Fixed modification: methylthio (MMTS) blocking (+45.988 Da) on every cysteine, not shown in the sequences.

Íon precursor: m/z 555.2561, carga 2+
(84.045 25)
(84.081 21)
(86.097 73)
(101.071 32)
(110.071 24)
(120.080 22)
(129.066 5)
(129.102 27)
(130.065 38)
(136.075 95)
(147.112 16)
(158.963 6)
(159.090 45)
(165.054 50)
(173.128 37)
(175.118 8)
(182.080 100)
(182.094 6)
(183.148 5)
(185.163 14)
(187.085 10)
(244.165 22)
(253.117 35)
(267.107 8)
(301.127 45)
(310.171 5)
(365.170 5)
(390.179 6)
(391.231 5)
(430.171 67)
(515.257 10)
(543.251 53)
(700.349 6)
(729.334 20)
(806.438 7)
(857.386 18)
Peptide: YHEIWQAY
ID confidence: 0.99
Modifications: none | Theoretical neutral mass: 1108.4978 Da | Error: -0.1 ppm | Matched intensity: 68% | Backbone bonds with an ion: 6 of 7 | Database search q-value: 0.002 | Source protein: Ribonucleoside-diphosphate reductase small chain 1 (RNR2, P09938) | Termini: one end was not made by the enzyme | Order not shown by the fragments: Y1-H2
What each peak is:
imm E-H2O 84.045
imm L/I 86.097
imm Q 101.071
imm H 110.071
imm Y 136.075
imm W 159.090
y1 182.080
y2 253.117
internal HE 267.107
b2 301.127
b5 2+ 365.170
b3 430.171
a4 515.257
b4 543.251
b5 729.334
b6 857.386

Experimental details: Organism: Saccharomyces cerevisiae. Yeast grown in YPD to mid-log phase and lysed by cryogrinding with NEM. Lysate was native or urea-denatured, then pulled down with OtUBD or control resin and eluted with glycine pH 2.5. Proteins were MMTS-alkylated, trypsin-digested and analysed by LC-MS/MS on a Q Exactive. Experimental condition: material: whole cell lysate, affinity pulldown eluate; medium: YPD; time: mid-exponential phase. The proteins underwent trypsin digestion. Recorded on Q Exactive.